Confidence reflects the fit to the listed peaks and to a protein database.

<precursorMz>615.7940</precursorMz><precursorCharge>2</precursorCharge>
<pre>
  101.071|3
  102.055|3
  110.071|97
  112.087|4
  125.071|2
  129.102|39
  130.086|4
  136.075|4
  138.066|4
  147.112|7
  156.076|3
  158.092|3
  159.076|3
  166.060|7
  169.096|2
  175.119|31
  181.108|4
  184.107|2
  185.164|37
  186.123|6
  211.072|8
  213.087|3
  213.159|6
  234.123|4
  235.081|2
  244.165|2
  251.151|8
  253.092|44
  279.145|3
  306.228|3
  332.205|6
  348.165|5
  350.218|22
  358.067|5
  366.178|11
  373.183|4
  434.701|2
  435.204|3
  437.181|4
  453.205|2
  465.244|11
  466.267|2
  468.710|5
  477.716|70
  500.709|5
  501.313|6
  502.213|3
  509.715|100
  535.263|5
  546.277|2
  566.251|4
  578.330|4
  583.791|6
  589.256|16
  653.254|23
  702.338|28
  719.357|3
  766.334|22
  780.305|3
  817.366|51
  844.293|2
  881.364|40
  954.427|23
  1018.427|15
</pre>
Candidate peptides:
1) VIHN(+0.98)ISEM(+15.99)DR (prob. 99%)
Modifications: deamidation on N4 and oxidation on M8 | Elemental formula: C50H83N15O19S | Monoisotopic mass: 1229.5710 Da | Matched intensity: 81% | Bond coverage: 7 of 9 | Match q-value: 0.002 | Neutral mass: 1229.573 Da
Interpreted peaks: 102.055: E immonium | 110.071: H immonium | 112.087: R-NH3 immonium | 158.092: y1-NH3 | 175.119: y1 | 185.164: a2 | 213.159: b2 | 251.151: int IH | 253.092: int HN(+0.98) | 332.205: b3-H2O | 350.218: b3 | 366.178: int IHN(+0.98) | 373.183: y3-CH4SO | 437.181: y3 | 453.205: int HN(+0.98)IS | 465.244: b4 | 477.716: y8-CH4SO++ | 500.709: y8-H2O++ | 509.715: y8++ | 566.251: y9++ | 578.330: b5 | 583.791: prec-CH4SO++ | 589.256: y5-CH4SO | 653.254: y5 | 702.338: y6-CH4SO | 766.334: y6 | 817.366: y7-CH4SO | 881.364: y7 | 954.427: y8-CH4SO | 1018.427: y8

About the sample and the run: The proteins had been digested by trypsin. The instrument in this experiment was Q Exactive HF.